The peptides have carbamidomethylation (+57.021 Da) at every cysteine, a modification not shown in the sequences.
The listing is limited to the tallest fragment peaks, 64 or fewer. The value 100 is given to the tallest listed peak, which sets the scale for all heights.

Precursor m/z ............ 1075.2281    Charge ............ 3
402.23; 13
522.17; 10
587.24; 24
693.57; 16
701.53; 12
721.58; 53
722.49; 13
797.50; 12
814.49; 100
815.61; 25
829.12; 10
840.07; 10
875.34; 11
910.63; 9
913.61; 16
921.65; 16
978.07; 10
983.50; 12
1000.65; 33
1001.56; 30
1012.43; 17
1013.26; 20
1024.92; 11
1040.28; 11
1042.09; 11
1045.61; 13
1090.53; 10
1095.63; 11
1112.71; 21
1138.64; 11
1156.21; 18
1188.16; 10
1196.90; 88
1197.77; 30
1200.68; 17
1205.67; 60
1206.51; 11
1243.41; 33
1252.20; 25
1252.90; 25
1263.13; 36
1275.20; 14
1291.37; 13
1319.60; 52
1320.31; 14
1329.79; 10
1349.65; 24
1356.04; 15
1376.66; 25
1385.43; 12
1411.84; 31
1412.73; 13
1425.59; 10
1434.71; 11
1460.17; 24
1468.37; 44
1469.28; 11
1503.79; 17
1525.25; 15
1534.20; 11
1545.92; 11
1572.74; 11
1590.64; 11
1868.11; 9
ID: RTVPPAVPGITFLSGGQSEEEASVNLNAINR
Match probability: 99%
Mods: none
Monoisotopic mass: 3222.6633 Da
Precursor error: -0.3 ppm
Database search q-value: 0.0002
Source protein: Fructose-bisphosphate aldolase (ALDOA, A0A8V0X4F7)
Species: Gallus gallus
Measured neutral mass: 3222.662 Da
Peak annotations:
402.23 y(3)
587.24 y(5)
814.49 y(7)
913.61 y(8)
1000.65 y(9)
1200.68 y(11)
1329.79 y(12)
1545.92 y(14)
1252.20 y(24)²⁺
1434.71 y(28)²⁺
1534.20 y(30)²⁺
721.58 b(7)
1349.65 b(13)
840.07 b(17)²⁺
1012.43 b(20)²⁺
1112.71 b(22)²⁺
1156.21 b(23)²⁺
1205.67 b(24)²⁺
1263.13 b(25)²⁺
1319.60 b(26)²⁺
1411.84 b(28)²⁺
1468.37 b(29)²⁺
797.50 y(7)-NH3
983.50 y(9)-NH3
1243.41 y(24)-H2O²⁺
1196.90 b(24)-H2O²⁺
693.57 a(7)
1376.66 b(27)²⁺ or y(27)-H2O²⁺
1525.25 b(30)²⁺ or y(30)-H2O²⁺
722.49 b(7) 13C
815.61 y(7) 13C

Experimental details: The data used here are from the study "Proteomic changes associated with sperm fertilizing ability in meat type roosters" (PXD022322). The sample comes from Gallus gallus. Sperm proteins separated by SDS-PAGE, gel slices reduced, alkylated, trypsin digested; nanoLC (C18, 90 min gradient) on LTQ Orbitrap Velos, positive DDA, CID, triplicate injections. Conditions of this sample: material: spermatozoa. The proteins had been digested by trypsin. Mass spectrometer: LTQ Orbitrap Velos. Low-resolution MS/MS; allow 0.5 m/z on fragment masses.